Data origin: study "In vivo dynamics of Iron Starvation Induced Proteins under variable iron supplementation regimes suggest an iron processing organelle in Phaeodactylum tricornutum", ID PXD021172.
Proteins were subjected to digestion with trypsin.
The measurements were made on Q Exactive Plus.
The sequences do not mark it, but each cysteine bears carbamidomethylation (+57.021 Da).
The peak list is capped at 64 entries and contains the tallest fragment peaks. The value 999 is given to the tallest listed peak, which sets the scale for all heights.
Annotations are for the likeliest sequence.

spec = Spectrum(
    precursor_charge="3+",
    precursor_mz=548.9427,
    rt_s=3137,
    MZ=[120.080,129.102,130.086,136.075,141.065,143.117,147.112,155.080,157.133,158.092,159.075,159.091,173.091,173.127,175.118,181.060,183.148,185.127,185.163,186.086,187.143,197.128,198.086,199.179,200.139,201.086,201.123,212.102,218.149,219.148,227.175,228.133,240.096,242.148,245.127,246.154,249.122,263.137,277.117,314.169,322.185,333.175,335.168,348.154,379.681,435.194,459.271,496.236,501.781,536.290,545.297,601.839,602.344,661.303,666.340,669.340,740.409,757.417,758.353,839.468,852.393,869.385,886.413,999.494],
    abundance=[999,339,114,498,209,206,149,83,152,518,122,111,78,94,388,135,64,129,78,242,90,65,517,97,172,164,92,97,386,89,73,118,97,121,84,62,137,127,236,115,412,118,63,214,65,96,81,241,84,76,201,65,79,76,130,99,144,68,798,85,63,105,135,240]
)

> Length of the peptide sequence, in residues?
It has 14 residues.

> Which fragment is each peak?
ion	m/z
F immonium	120.080
a_2	158.092
y_1	175.118
b_2	186.086
internal EAI	314.169
y_2	322.185
internal AFE	348.154
y_6++	379.681
y_7-NH3++	435.194
y_5	661.303
y_6	758.353
y_7-NH3	869.385
y_7	886.413
y_8	999.494

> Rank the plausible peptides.
- NAFEAILQPSHDFR [99%]

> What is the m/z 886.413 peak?
The ion observed at m/z 886.413 is y_7. It represents the last 7 residues (QPSHDFR), charge 1+.